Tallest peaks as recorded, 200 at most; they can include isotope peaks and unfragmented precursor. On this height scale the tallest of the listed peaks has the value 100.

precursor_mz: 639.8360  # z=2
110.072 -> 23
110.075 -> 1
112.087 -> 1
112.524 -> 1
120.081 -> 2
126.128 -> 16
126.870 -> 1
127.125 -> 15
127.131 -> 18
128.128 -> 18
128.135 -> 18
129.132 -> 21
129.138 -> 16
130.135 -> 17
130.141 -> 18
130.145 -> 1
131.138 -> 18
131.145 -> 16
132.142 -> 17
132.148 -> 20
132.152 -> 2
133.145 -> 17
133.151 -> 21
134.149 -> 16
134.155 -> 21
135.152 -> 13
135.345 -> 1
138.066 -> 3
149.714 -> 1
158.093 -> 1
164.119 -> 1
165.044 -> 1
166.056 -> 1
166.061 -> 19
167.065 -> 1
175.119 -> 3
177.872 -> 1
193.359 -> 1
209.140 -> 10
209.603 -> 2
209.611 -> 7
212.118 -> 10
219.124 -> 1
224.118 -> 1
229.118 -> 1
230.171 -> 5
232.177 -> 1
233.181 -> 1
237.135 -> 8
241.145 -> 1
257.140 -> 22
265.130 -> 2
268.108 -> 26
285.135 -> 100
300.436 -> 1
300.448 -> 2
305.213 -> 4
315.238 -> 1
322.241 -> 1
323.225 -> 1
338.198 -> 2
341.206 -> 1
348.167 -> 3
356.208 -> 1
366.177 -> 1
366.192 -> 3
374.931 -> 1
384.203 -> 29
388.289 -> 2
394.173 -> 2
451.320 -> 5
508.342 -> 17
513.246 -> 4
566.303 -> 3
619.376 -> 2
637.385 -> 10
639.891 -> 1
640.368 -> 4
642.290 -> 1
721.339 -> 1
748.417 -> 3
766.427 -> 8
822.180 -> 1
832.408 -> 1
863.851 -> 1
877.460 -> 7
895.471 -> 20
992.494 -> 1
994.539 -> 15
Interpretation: FHVEEEGK(tmtpro)
Confidence in the match: 0.99
PTMs: a TMTpro tag on K8; Molecular formula: C51[13C]7H88N12[15N]2O18; Calculated mass: 1277.6577 Da; Precursor mass error: -0.2 ppm; Order not fixed by the main ion series: none
Fragment assignments: immonium H 110.072; immonium F 120.081; tag reporter 126.128; tag reporter 127.125; tag reporter 127.131; tag reporter 128.128; tag reporter 128.135; tag reporter 129.132; tag reporter 129.138; tag reporter 130.135; tag reporter 130.141; tag reporter 130.145; tag reporter 131.138; tag reporter 131.145; tag reporter 132.142; tag reporter 132.148; tag reporter 132.152; tag reporter 133.145; tag reporter 133.151; tag reporter 134.149; tag reporter 134.155; tag reporter 135.152; int(HV-CO) 209.140; int(VE) 229.118; int(HV) 237.135; a2 257.140; b2 285.135; intact tag 305.213; int(HVE-H2O) 348.167; a3 356.208; int(HVE) 366.177; b3-H2O 366.192; b3 384.203; y1 451.320; y2 508.342; b4 513.246; y7^2 566.303; y3-H2O 619.376; y3 637.385; b5 642.290; y4-H2O 748.417; y4 766.427; y5-H2O 877.460; y5 895.471; y6 994.539

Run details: The material is from Homo sapiens. Peptides were generated by digestion with trypsin. Instrument: Q Exactive HF-X. Fragment peaks have been charge-reduced to 1+ wherever their charge could be determined.